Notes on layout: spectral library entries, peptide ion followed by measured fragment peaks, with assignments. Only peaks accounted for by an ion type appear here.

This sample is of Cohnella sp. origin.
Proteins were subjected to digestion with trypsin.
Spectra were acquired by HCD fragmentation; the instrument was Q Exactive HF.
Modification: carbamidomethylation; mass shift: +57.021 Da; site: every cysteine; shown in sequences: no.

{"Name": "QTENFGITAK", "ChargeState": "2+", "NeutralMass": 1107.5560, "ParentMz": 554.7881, "peak_list": [[101.07,25,"a1"],[102.06,38,"immonium E"],[120.08,30,"immonium F"],[129.10,99,"y1-H2O"],[130.09,28,"y1-NH3"],[147.11,59,"y1"],[171.11,8,"int(GI)"],[201.12,11,"y2-NH3"],[202.12,8,"a2"],[212.10,10,"b2-H2O"],[213.09,18,"b2-NH3"],[218.15,26,"y2"],[244.09,11,"int(EN)"],[319.20,52,"y3"],[432.28,8,"y4"],[456.17,13,"b4-NH3"],[489.31,39,"y5"],[545.78,100,"precursor-H2O^2"],[603.24,13,"b5-NH3"],[636.38,25,"y6"],[659.28,9,"b6-H2O"],[733.38,7,"y7-NH3"],[750.42,28,"y7"],[873.41,7,"b8-H2O"],[879.47,22,"y8"],[980.50,8,"y9"]]}
Confidence in the match: 99%

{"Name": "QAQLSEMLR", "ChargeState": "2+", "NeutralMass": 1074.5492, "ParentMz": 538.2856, "peak_list": [[101.07,31,"a1"],[102.06,17,"immonium E"],[104.05,5,"immonium M"],[158.09,6,"y1-NH3"],[172.11,18,"a2"],[173.13,14,"int(LS-CO)"],[175.12,46,"y1"],[182.09,23,"b2-H2O"],[183.08,14,"b2-NH3"],[200.10,19,"b2"],[201.12,13,"int(LS)"],[288.20,11,"y2"],[310.15,9,"b3-H2O"],[311.14,67,"b3-NH3"],[328.16,9,"b3"],[419.24,19,"y3"],[429.73,11,"y7-H2O^2"],[529.28,100,"precursor-H2O^2"],[548.29,22,"y4"],[635.32,84,"y5"],[748.40,48,"y6"],[859.44,9,"y7-NH3"],[876.46,37,"y7"],[947.49,8,"y8"]]}
Confidence in the match: 99%

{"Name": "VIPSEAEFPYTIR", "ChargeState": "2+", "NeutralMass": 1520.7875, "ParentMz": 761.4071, "peak_list": [[102.06,16,"immonium E"],[120.08,20,"immonium F"],[136.08,16,"immonium Y"],[157.10,16,"int(PS-CO)"],[167.08,11,"int(PS-H2O)"],[175.12,18,"y1"],[185.09,33,"int(PS)"],[185.17,50,"a2"],[213.16,19,"b2"],[288.12,5,"int(SEA)"],[296.13,24,"int(PSE-H2O)"],[314.14,25,"int(PSE)"],[385.17,20,"int(PSEA)"],[514.21,22,"int(PSEAE)"],[646.32,11,"y11-H2O^2"],[649.37,61,"y5"],[655.33,100,"y11^2"],[796.44,50,"y6"],[925.48,34,"y7"],[996.52,33,"y8"],[1125.56,25,"y9"],[1212.59,34,"y10"],[1309.65,43,"y11"]]}
Confidence in the match: 99%

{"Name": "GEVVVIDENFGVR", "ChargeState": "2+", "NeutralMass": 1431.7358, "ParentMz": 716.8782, "peak_list": [[120.08,37,"immonium F"],[159.08,13,"a2"],[175.12,24,"y1"],[187.07,48,"b2"],[258.14,15,"a3"],[286.14,100,"b3"],[357.22,15,"a4"],[385.21,63,"b4"],[484.27,18,"b5"],[721.36,24,"y6"],[836.39,61,"y7"],[949.47,100,"y8"],[1048.54,98,"y9"],[1147.60,23,"y10"]]}
Confidence in the match: 99%